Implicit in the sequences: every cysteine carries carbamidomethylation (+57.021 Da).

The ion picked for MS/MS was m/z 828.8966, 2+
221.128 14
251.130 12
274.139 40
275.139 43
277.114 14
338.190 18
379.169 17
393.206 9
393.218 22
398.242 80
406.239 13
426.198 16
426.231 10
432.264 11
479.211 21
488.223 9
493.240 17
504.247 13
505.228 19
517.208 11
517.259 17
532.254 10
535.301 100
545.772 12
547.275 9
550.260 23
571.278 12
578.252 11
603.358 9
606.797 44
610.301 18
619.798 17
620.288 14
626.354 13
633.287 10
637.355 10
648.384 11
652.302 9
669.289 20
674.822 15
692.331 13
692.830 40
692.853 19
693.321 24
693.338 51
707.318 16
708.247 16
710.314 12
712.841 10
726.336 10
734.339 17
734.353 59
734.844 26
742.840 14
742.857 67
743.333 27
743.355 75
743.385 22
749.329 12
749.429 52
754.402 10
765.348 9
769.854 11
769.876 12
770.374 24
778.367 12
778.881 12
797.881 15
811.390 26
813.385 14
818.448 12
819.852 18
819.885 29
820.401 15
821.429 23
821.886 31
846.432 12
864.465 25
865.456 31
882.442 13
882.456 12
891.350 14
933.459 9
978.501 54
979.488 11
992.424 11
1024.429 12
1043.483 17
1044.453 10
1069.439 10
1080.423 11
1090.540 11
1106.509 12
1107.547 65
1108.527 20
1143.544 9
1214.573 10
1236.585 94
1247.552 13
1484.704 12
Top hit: TATFEENDTLHGPPK 99%
Modifications: none
Elemental formula: C72H109N19O26
Calculated mass: 1655.7791 Da
Bond coverage: 12 of 14
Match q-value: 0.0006
Observed mass: 1655.779 Da
Stretches of unproven order: G12-P13, P14-K15
Fragment ions: y4 at 398.242, y5 at 535.301, y6 at 648.384, y7 at 749.429, y8 at 864.465, y9 at 978.501, y10 at 1107.547, y11 at 1236.585, y12(2+) at 692.331, y13 at 1484.704, y13(2+) at 742.857, y14(2+) at 778.367, b3 at 274.139, b5 at 550.260, b13(2+) at 707.318, y13-17(2+) at 734.339, y14-17(2+) at 769.854, b8-17 at 891.350, precursor-18(2+) at 819.885, y13-17(2+)+i at 734.844, y13(2+)+i at 743.355

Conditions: Origin (species): Adineta vaga. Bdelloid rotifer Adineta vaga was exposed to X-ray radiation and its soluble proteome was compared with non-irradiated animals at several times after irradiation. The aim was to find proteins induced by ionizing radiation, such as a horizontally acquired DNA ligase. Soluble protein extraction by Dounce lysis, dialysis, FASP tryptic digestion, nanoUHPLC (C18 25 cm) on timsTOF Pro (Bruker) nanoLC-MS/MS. Experimental condition: material: whole animal soluble protein extract. Digestion of the proteins employed trypsin. The mass spectrometer was timsTOF Pro.